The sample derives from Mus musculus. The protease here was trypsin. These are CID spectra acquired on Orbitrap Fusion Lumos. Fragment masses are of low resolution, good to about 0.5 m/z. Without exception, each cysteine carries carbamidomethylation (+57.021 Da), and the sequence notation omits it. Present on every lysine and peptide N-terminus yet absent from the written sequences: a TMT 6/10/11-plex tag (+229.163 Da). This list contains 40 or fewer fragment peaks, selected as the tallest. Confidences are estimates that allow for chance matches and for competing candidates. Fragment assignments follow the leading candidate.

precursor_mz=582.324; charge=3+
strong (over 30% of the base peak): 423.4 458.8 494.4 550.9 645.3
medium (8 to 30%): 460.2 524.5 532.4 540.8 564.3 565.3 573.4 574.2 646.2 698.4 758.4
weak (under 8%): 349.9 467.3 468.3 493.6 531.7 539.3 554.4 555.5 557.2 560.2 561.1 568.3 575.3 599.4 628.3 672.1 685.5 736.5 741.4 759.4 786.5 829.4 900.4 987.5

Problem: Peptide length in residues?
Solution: Its length is 15 residues.

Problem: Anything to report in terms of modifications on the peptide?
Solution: Yes, modified as follows: oxidation on M6.

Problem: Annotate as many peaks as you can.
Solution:
| m/z | ion |
|---|---|
| 423.4 | b6^2+ |
| 458.8 | b7^2+ |
| 460.2 | y4 |
| 494.4 | b8^2+ |
| 524.5 | y10^2+ |
| 550.9 | b9^2+ |
| 557.2 | y5-NH3 |
| 574.2 | y5 |
| 575.3 | y5 13C |
| 599.4 | b4 |
| 628.3 | y6-NH3 |
| 645.3 | y6 |
| 646.2 | y6 13C |
| 672.1 | b12^2+ |
| 698.4 | b5 |
| 736.5 | b13^2+ |
| 741.4 | y7-NH3 |
| 758.4 | y7 |
| 759.4 | y7 13C |
| 829.4 | y8 |
| 900.4 | y9 |
| 987.5 | b8 |

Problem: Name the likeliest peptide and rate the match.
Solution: {"GLQAVM(+15.99)AALANGEVR": "confident, 99%"}